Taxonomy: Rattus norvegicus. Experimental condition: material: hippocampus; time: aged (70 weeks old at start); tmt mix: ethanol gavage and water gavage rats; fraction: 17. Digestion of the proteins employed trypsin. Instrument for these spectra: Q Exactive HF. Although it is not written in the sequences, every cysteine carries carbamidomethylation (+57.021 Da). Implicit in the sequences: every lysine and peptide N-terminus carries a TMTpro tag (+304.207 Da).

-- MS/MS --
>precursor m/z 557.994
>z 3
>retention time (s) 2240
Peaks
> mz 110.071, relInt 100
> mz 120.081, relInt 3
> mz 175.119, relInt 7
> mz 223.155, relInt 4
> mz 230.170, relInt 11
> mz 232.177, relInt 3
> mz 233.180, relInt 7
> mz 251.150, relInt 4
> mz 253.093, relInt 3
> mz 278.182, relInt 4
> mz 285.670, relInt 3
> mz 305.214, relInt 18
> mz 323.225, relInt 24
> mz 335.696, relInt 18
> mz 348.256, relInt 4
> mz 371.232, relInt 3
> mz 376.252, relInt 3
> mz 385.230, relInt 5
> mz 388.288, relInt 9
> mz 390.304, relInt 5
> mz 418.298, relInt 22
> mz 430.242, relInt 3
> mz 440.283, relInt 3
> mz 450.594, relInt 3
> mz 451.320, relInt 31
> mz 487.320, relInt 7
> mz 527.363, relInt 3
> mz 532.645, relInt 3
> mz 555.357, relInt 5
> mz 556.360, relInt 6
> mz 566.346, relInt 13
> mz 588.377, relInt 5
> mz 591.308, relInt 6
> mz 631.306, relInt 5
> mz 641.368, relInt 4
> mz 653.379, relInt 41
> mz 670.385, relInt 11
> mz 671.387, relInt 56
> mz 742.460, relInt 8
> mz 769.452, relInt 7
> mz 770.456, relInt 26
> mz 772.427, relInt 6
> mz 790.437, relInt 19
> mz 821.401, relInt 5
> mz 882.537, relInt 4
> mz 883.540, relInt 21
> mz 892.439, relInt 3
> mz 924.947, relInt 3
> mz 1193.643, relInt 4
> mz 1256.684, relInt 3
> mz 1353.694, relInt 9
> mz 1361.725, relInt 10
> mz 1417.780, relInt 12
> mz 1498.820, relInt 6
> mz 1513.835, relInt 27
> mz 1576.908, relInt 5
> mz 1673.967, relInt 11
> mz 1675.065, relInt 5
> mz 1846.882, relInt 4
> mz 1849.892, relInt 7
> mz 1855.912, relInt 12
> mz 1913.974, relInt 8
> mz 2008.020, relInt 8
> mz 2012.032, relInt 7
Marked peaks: 451.320 = y1, 566.346 = y2, 653.379 = y3, 790.437 = y4, 418.298 = b1, 555.357 = b2, 278.182 = b2 2+, 670.385 = b3, 335.696 = b3 2+, 769.452 = b4, 385.230 = b4 2+, 882.537 = b5, 772.427 = y4-H2O, 390.304 = a1, 527.363 = a2, 223.155 = LH-CO internal, 251.150 = LH internal, 253.093 = HD internal, 110.071 = Imm-H, 305.214 = intact tag
Proposed peptides: {"LHDVLHSDK": 0.99}
Modified residues: only the fixed ones
Chemical formula: C62[13C]14H124N16[15N]4O21
Calculated mass: 1670.9601 Da
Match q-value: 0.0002
Taxon: Rattus norvegicus